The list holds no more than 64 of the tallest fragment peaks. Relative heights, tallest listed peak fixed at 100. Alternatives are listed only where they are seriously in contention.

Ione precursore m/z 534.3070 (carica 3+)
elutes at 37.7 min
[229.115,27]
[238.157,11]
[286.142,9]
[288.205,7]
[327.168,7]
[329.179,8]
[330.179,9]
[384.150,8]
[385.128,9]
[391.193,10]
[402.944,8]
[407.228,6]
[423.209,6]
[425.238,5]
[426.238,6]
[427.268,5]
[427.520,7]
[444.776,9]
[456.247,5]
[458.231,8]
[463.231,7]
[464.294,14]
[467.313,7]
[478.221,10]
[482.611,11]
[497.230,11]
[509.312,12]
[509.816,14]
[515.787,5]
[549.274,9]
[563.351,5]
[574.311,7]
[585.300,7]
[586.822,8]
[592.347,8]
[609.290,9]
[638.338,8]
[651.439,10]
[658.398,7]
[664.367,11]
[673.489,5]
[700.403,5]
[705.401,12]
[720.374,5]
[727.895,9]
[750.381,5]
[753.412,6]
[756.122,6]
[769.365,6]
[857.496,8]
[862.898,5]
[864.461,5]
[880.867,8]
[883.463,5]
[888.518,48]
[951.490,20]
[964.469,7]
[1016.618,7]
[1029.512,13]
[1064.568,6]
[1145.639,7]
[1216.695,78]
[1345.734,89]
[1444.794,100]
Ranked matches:
  GVVEAEKPDLVFLGK (almost certain, 99%)
Mods: none
Elemental formula: C74H121N17O22
Explained intensity: 50%
Bonds covered: 10 of 14
Protein: Electron transfer flavoprotein subunit beta (etfB, Q57AT3)
Taxon: Brucella abortus
Measured neutral mass: 1599.899 Da
Explained peaks:
  464.294 y4
  563.351 y5
  888.518 y8
  1016.618 y9
  1145.639 y10
  1216.695 y11
  1345.734 y12
  1444.794 y13
  456.247 b5
  463.231 b9++
  727.895 b14++
  664.367 y12-H2O++
  238.157 b3-H2O
  329.179 internal AEK
  425.238 internal PDLV
  426.238 internal AEKP

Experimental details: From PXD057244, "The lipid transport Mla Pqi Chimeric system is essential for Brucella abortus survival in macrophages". The sample was taken from Brucella abortus. The sample: material: cell lysate; extract: Strep-tag affinity pull-down of MpcA (MagStrep XT beads). Digestion was done with trypsin. Spectra from timsTOF Pro.